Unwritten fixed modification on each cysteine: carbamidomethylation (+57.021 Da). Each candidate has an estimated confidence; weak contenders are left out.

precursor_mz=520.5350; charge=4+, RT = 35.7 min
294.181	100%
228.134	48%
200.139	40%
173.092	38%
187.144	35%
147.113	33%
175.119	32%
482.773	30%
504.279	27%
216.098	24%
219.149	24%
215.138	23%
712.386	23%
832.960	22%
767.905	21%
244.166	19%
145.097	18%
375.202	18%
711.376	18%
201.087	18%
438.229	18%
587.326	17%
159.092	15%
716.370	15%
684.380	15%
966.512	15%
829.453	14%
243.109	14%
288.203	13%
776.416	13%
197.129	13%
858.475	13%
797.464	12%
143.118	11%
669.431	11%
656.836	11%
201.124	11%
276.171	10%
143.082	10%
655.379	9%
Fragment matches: 175.119 is y1, 587.326 is y5, 716.370 is y6, 829.453 is y7, 966.512 is y8, 712.386 is y12²⁺, 776.416 is y13²⁺, 832.960 is y14²⁺, 215.138 is b2, 767.905 is y13-NH3²⁺, 197.129 is b2-H2O, 187.144 is a2
Putative IDs:
#1 LTAELQDTKLHLEGQQVR: 99%
Modified residues: none; Chemical formula: C89H151N27O30; Monoisotopic mass: 2078.1120 Da; Precursor mass error: -0.5 ppm; Observed mass: 2078.111 Da; Residues whose order the peaks leave open: L1-T2, A3-E4, D7-L10, G14-V17

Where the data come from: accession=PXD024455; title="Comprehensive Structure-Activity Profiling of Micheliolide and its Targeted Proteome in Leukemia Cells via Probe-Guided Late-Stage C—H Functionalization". The sample originates from Homo sapiens. Experimental condition: strain: M9-ENL1; material: cell lysate; extract: neutravidin pull-down with biotinylated micheliolide probe. Proteins were digested with trypsin. Acquisition: HCD on Q Exactive Plus.